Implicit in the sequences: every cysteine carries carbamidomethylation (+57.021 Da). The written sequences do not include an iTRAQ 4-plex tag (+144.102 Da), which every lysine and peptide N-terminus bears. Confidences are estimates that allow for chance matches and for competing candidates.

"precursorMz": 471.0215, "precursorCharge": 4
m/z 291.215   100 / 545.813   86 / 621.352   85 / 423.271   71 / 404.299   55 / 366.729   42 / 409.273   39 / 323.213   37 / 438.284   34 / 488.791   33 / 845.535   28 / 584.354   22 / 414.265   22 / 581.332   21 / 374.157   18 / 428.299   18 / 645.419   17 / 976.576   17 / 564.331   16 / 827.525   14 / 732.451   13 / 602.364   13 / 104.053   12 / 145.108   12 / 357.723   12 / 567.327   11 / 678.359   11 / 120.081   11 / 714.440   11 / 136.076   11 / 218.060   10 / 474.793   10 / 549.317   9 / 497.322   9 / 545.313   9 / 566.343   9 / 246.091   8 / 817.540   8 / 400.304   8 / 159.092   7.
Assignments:
y1+	291.215
y2+	404.299
y3+	564.331
y4+	621.352
b3+	645.419
b3++	323.213
b4+	732.451
b4++	366.729
b5+	845.535
b5++	423.271
b6+	976.576
b6++	488.791
b7++	545.813
b8++	581.332
b4-H2O+	714.440
b4-H2O++	357.723
b5-H2O+	827.525
b5-H2O++	414.265
a5+	817.540
int(GC)	218.060
int(MN)	246.091
immonium M	104.053
whole tag	145.108
Top candidate: KIDSLMNAVGCLK
P(correct): 99%
Other candidates: nothing close
Modifications: only the fixed ones; Calculated mass: 1880.0589 Da; Precursor error: -1.1 ppm; Matched intensity: 75%; Bond coverage: 10 of 12; Order not fixed by the main ion series: K1-D3

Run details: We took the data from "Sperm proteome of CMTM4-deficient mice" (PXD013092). The sample material stems from Mus musculus. Sample conditions: material: sperm; itraq mix: Cmtm4 knockout and wild type. The peptides come from proteins digested with trypsin. What were the spectra measured on? Q Exactive.